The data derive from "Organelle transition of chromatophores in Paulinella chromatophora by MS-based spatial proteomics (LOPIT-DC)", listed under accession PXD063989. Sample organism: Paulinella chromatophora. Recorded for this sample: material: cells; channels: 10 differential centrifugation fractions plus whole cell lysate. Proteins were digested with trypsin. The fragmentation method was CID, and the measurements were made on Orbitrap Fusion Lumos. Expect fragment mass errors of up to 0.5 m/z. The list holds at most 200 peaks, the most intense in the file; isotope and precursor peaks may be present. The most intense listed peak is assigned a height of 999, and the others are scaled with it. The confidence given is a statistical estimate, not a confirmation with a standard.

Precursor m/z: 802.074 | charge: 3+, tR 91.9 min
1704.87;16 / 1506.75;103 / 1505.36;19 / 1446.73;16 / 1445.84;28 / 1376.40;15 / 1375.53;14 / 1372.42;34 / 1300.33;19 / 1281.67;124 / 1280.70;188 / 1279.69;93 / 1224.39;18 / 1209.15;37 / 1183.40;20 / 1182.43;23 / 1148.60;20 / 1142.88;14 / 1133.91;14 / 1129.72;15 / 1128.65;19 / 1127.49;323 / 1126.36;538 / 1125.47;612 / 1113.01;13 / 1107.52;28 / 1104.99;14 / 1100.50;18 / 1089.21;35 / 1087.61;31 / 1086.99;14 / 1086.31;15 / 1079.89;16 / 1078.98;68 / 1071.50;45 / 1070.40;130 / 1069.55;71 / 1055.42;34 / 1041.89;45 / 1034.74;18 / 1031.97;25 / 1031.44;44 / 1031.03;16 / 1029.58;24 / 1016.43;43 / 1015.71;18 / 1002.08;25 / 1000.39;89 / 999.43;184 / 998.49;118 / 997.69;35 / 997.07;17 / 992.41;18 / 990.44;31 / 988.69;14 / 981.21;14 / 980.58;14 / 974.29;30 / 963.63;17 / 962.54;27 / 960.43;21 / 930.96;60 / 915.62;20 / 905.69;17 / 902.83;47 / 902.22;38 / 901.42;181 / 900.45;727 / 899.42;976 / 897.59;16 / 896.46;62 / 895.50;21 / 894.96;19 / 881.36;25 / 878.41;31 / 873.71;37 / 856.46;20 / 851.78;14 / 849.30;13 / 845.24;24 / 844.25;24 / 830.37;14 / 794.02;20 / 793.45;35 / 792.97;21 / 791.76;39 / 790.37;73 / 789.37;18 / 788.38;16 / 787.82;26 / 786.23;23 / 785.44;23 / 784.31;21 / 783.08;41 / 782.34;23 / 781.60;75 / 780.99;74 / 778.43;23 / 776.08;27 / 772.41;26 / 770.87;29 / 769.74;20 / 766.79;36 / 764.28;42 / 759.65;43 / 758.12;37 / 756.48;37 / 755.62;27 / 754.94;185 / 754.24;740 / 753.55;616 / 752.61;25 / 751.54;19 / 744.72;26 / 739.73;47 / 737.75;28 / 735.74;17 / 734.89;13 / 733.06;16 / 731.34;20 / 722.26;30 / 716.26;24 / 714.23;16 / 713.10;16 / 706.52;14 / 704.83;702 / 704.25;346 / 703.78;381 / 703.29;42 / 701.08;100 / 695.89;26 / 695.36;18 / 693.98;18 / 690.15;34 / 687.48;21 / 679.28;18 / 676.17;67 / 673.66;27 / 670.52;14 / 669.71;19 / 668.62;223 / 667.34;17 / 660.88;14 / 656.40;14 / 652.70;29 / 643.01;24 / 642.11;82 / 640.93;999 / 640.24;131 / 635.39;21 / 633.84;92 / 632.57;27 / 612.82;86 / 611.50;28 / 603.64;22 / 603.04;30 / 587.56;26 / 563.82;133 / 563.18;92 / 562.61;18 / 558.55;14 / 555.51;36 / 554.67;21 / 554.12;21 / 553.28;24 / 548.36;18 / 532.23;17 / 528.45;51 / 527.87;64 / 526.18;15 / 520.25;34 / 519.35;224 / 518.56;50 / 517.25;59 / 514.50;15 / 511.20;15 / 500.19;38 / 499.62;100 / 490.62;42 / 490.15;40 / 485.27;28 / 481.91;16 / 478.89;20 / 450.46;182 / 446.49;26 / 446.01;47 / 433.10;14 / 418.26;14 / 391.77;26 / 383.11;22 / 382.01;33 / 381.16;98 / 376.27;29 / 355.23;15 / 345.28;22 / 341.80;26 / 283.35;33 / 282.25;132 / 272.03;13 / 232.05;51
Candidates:
1. (tmt)-GM(ox)EAM(ox)DTGAPIAVPVGEATLGR | 99%
Elemental formula: C98[13C]4H171N26[15N]O35S2
Share of listed intensity explained: 37%
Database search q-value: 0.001
Source protein: ATP synthase subunit beta (atpB, B1X3Z5)
Position in protein: 80-101
Neutral mass: 2403.200 Da
Order taken from the database: G1-E3, A4-D6, G8-A9, P10-I11, P14-V15, G16-E17, A18-T19, G21-R22
Matched peaks: y(9) (899.42); y(15) 2+ (704.83); b(13) 2+ (753.55); b(9) (1125.47); b(9) isotope (1126.36); b(12) 2+ (703.78); b(11) 2+ (668.62); y(16) 2+ (754.94); y(9) 2+ (450.46); b(3) 2+ (282.25); y(13) 2+ (640.24); y(10) (998.49); y(10) 2+ or b(7) 2+ (499.62); y(13) (1279.69); b(3) (563.18); y(11) (1069.55); b(6) (896.46); y(5) (517.25); y(2) (232.05); y(7) (703.29); y(3) (345.28); b(6) isotope (897.59)